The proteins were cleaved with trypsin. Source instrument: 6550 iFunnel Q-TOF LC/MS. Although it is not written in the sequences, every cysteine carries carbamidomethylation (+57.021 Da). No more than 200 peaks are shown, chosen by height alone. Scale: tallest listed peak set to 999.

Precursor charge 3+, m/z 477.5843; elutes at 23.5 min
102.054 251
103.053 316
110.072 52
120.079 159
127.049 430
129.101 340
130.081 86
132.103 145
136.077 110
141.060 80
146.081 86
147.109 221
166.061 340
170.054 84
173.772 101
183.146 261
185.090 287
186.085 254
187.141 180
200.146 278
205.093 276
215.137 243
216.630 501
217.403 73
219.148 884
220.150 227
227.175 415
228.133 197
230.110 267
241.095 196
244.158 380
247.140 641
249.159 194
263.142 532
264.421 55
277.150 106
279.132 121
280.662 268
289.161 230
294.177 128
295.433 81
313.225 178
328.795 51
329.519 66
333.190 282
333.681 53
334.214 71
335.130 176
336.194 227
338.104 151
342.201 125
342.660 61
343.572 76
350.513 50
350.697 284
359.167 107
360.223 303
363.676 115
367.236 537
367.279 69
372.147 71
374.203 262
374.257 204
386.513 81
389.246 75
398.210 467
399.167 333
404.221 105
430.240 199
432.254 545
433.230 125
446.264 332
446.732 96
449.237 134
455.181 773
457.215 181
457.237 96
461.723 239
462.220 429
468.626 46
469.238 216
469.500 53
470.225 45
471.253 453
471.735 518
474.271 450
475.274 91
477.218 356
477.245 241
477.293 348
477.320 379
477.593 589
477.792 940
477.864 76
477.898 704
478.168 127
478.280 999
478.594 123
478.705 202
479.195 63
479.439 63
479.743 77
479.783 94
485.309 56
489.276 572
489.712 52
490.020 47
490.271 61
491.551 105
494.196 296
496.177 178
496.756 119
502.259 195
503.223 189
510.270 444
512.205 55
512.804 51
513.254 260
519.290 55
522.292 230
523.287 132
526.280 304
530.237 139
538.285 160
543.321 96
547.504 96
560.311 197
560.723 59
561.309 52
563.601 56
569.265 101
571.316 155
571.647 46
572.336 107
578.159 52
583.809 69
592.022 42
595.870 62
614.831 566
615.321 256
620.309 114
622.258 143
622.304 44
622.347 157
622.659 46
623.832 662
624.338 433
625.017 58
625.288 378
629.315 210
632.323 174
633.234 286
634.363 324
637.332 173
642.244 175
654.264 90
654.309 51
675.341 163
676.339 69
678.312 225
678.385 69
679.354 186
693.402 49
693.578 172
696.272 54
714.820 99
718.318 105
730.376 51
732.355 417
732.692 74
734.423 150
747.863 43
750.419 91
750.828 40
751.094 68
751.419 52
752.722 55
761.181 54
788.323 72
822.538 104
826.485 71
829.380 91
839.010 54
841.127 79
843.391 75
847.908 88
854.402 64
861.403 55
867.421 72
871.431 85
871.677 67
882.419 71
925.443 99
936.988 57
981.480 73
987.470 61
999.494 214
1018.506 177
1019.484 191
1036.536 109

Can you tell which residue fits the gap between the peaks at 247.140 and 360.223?
Measured gap 113.083 versus residue mass 113.084: a match to leucine or isoleucine (L/I).

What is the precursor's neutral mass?
The m/z less the proton mass (1.00728), all multiplied by 3, is 1429.731 Da.

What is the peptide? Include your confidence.
1. FVIGGPQGDAGVTGR	99%

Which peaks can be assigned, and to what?
immonium F (120.079), y4++ (216.630), a2 (219.148), a2 iso1 (220.150), internal-IGG (228.133), b2 (247.140), y6++ (280.662), y3 (333.190), b3 (360.223), internal-QGDA (372.147), y4 (432.254), y10-H2O++ (470.225), b5 (474.271), b5 iso1 (475.274), y5 (489.276), a6 (543.321), y6 (560.311), b6 (571.316), y7 (675.341), y7 iso1 (676.339), y8 (732.355), y9-NH3 (843.391), b9-NH3 (854.402), b9 (871.431), b10-NH3 (925.443), b11-H2O (981.480), b11 (999.494)

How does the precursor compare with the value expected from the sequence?
Since the calculated m/z is 477.5844, the error works out to -0.2 ppm.

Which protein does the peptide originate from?
S-adenosylmethionine synthase isoform type-1 (MAT1A, Q00266), residues 250 to 264.

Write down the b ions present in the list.
b2, b3, b5, b6, b9 and b11.